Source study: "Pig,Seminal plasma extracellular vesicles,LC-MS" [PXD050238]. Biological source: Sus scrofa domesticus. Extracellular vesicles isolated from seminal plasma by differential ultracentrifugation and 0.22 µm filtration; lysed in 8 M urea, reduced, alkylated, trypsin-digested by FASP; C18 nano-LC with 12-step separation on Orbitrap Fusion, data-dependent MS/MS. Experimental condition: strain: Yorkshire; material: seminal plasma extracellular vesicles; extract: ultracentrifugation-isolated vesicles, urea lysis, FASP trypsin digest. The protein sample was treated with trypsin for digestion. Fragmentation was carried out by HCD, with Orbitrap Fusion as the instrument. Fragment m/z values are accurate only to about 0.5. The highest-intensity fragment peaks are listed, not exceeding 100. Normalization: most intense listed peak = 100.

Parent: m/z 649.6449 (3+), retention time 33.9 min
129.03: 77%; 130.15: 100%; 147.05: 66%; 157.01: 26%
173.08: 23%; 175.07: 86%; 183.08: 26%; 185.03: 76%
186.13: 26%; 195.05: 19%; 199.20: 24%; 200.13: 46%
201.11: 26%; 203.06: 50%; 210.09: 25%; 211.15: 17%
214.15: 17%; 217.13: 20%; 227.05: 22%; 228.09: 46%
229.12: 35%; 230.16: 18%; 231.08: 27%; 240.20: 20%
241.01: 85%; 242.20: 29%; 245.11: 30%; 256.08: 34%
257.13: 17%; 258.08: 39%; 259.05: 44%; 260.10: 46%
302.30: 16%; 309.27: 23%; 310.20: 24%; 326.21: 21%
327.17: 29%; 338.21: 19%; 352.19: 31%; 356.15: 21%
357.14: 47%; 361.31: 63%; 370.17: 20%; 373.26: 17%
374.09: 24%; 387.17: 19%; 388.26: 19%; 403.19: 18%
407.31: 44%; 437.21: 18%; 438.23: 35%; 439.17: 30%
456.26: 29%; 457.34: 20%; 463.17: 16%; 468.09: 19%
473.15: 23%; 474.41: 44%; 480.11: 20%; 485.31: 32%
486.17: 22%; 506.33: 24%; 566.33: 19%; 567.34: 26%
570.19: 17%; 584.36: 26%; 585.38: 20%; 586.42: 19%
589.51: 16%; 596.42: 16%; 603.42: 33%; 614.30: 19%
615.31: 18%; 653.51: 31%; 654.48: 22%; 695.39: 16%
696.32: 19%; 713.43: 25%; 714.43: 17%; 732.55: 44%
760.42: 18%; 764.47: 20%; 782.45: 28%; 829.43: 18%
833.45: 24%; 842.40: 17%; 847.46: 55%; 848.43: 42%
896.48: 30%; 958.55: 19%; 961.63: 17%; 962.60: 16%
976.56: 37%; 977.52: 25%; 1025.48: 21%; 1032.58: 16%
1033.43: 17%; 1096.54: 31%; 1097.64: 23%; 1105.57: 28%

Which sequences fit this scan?
QVVEQEEEEDEELTLK
Reliability: high
Other possibilities: none in contention

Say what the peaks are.
mz,ion
147.05,y1
200.13,a2
228.09,b2
260.10,y2
309.27,b3-H2O
310.20,b3-NH3
327.17,b3
361.31,y3
438.23,b4-H2O
456.26,b4
474.41,y4
566.33,b5-H2O
567.34,b5-NH3
584.36,b5
603.42,y5
695.39,b6-H2O
696.32,b6-NH3
713.43,b6
732.55,y6
829.43,y7-H2O
842.40,b7
847.46,y7
976.56,y8
977.52,y8 isotope
1105.57,y9

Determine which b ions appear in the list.
b2, b3, b4, b5, b6 and b7.

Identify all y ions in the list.
y1, y2, y3, y4, y5, y6, y7, y8 and y9.

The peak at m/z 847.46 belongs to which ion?
m/z 847.46 is labelled y7, which refers to the last 7 residues (DEELTLK), charge 1+.